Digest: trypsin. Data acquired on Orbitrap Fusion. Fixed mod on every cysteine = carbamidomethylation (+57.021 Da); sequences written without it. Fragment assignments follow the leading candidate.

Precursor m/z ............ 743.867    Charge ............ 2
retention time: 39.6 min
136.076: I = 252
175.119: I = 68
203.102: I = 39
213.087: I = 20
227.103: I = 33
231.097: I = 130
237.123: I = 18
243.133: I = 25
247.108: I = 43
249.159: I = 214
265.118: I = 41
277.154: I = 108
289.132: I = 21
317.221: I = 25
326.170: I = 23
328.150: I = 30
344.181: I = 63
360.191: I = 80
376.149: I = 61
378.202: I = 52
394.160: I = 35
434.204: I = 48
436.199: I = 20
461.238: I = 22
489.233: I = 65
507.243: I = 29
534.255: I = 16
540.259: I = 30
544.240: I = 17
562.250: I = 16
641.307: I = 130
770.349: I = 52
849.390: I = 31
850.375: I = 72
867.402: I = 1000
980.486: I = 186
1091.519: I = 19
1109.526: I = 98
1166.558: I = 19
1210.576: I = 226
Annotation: 136.076: imm(Y) | 175.119: y_1 | 203.102: int(TE-CO) | 213.087: int(TE-H2O) | 227.103: int(PE) | 231.097: int(TE) | 237.123: int(YT-CO) | 243.133: int(EL) | 247.108: int(YT-H2O) | 249.159: a_2 | 265.118: int(YT) | 277.154: b_2 | 289.132: y_2-NH3 | 326.170: int(TEL-H2O) | 328.150: int(PET) | 344.181: int(TEL) | 360.191: b_3-H2O | 376.149: int(YTE-H2O) | 378.202: b_3 | 394.160: int(YTE) | 434.204: y_7²⁺ | 436.199: y_3-NH3 | 489.233: b_4-H2O | 507.243: b_4 | 540.259: y_4 | 562.250: int(PETSF) | 641.307: y_5 | 770.349: y_6 | 849.390: y_7-H2O | 850.375: y_7-NH3 | 867.402: y_7 | 980.486: y_8 | 1091.519: y_9-H2O | 1109.526: y_9 | 1210.576: y_10
Matches:
- LYTELPETSFMR 99%
Mods: none
Calculated mass: 1485.7174 Da
Precursor neutral mass: 1485.719 Da